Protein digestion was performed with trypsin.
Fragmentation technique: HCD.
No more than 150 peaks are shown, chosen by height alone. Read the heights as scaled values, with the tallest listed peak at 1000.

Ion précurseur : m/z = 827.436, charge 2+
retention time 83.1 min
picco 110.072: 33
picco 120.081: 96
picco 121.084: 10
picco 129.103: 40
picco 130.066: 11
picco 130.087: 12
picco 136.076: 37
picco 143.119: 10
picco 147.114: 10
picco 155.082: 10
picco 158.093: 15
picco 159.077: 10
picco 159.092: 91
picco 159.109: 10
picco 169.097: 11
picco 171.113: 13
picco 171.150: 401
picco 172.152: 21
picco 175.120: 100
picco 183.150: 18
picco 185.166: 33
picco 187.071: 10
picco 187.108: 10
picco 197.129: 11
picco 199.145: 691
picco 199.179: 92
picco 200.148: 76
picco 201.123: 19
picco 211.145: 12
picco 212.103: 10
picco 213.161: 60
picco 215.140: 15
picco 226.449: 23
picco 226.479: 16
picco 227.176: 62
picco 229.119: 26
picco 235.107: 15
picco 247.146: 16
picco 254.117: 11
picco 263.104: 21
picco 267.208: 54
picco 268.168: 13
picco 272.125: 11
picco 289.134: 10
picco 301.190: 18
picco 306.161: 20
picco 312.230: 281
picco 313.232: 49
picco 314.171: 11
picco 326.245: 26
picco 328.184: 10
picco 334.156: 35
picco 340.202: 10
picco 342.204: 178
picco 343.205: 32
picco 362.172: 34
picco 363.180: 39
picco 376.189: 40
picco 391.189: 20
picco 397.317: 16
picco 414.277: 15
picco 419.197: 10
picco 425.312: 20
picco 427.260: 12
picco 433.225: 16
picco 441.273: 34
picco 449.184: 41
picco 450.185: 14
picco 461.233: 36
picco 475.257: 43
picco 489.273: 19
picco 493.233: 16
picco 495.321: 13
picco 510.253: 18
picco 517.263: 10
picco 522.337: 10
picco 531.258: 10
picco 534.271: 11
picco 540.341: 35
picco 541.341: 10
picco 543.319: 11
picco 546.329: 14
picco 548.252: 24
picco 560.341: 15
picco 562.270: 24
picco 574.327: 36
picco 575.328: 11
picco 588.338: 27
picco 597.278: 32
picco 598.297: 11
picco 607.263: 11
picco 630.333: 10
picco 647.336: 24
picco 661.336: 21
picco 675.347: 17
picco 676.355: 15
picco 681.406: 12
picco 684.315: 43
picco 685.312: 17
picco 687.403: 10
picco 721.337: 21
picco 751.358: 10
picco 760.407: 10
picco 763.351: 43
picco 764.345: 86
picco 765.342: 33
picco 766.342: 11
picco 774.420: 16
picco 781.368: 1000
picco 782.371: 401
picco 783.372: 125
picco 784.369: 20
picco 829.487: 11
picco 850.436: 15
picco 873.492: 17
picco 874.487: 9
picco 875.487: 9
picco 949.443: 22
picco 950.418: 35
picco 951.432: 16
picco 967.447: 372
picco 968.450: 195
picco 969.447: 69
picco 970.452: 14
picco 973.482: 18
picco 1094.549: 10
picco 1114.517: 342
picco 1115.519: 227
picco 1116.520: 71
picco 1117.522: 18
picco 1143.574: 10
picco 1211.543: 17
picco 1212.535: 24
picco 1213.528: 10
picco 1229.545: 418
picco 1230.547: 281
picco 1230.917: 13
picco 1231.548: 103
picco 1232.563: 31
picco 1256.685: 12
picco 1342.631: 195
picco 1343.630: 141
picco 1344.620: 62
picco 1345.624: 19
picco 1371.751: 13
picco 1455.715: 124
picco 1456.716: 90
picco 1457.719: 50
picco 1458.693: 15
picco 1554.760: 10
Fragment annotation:
y1	175.120
y2	306.161
y3	363.180
y4	510.253
y5	597.278
y6	684.315
y7	781.368
y7 2+	391.189
y8	967.447
y9	1114.517
y10	1229.545
y11	1342.631
y12	1455.715
b2	199.145
b3	312.230
b4	425.312
b5	540.341
b6	687.403
b7	873.492
y1-NH3	158.093
y2-NH3	289.134
y7-H2O	763.351
y7-NH3	764.345
y8-H2O	949.443
y8-NH3	950.418
y10-H2O	1211.543
a2	171.150
a4	397.317
int. VL-CO	185.166
int. LL-CO	199.179
int. LD-CO	201.123
int. VL	213.161
int. LL	227.176
int. LD	229.119
int. SF	235.107
int. PSS-H2O	254.117
int. DF	263.104
int. PSS	272.125
int. VLL	326.245
int. FW	334.156
int. LLD	342.204
int. LDF	376.189
int. PSSF	419.197
int. VLLD	441.273
int. DFW	449.184
int. LLDF	489.273
int. LDFW	562.270
Imm-F	120.081
Imm-W	159.092
Imm-F iso1	121.084
a2 iso1	172.152
b2 iso1	200.148
b3 iso1	313.232
int. LLD iso1	343.205
int. DFW iso1	450.185
b5 iso1	541.341
y7-NH3 iso1	765.342
y7-NH3 iso2	766.342
y7 iso1	782.371
y7 iso2	783.372
y7 iso3	784.369
y8 iso1	968.450
y8 iso2	969.447
y8 iso3	970.452
y9 iso1	1115.519
y9 iso2	1116.520
y9 iso3	1117.522
y10 iso1	1230.547
y10 iso2	1231.548
y11 iso1	1343.630
y12 iso1	1456.716
y12 iso2	1457.719
Putative peptide: VVLLDFWPSSFGMR
Probability correct: 0.90
Also possible: nothing close
Modified residues: none | Calculated monoisotopic mass: 1652.8385 Da | Explained intensity: 85% | Backbone bonds with an ion: 12 of 13 | Measured neutral mass: 1652.857 Da | Cleavage: one end was not made by the enzyme